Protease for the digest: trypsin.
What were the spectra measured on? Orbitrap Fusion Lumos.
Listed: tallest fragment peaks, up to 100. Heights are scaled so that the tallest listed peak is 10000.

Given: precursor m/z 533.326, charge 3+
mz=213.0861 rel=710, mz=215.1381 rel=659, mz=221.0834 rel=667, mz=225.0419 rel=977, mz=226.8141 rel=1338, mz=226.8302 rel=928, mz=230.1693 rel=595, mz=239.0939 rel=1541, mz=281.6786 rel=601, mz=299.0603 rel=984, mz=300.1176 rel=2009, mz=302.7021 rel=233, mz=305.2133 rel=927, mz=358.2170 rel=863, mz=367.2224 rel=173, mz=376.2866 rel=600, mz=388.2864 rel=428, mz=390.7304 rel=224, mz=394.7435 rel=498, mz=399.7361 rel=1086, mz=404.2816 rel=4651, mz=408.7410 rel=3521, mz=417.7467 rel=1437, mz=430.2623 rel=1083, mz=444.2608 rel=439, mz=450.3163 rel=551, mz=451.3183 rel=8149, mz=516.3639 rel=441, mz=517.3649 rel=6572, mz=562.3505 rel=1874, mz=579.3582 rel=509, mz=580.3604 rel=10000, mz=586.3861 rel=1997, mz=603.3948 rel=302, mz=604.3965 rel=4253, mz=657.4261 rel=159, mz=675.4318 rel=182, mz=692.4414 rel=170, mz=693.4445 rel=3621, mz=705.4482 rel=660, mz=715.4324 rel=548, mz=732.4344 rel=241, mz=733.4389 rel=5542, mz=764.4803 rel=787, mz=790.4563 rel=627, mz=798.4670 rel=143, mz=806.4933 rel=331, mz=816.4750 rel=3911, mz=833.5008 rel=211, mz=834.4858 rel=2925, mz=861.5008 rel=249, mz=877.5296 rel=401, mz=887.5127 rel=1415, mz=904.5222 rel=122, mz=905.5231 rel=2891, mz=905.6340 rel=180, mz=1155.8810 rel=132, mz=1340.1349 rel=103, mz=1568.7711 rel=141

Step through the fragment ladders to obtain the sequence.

Precursor record: m/z 533.326 | charge 3+ | neutral mass 1596.956 Da.

y series (read from the C-terminus; start 19.018, water plus a proton):
y1 451.3183: +432.3005 = K(+304.21)
y2 580.3604: +129.0421 = E
y3 693.4445: +113.0841 = L/I
y4 764.4803: +71.0358 = A
What is left from the last y ion to MH+: 833.48 = a gap, left open

b-ion ladder, read starting at the N-terminus, from a single proton (1.007):
b1 404.2816: +403.2743 = V with the terminal +304.21
b2 517.3649: +113.0833 = L/I
b3 604.3965: +87.0316 = S
b4 733.4389: +129.0424 = E
b5 834.4858: +101.0469 = T
b6 905.5231: +71.0373 = A
Final b -> MH+ less water: 674.43 = a gap, left open

The peptide assignment is [TMTpro]-VLSETALEK[TMTpro], for which the calculated mass is 1596.958 Da. The ladders do not distinguish L from I.

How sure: almost certain
Annotated peaks: 281.6786 = y2-H2O++; 305.2133 = whole tag; 376.2866 = a1; 404.2816 = b1; 451.3183 = y1; 517.3649 = b2; 562.3505 = y2-H2O; 580.3604 = y2; 586.3861 = b3-H2O; 604.3965 = b3; 675.4318 = y3-H2O; 693.4445 = y3; 705.4482 = a4; 715.4324 = b4-H2O; 733.4389 = b4; 764.4803 = y4; 806.4933 = a5; 816.4750 = b5-H2O; 834.4858 = b5; 877.5296 = a6; 887.5127 = b6-H2O; 905.5231 = b6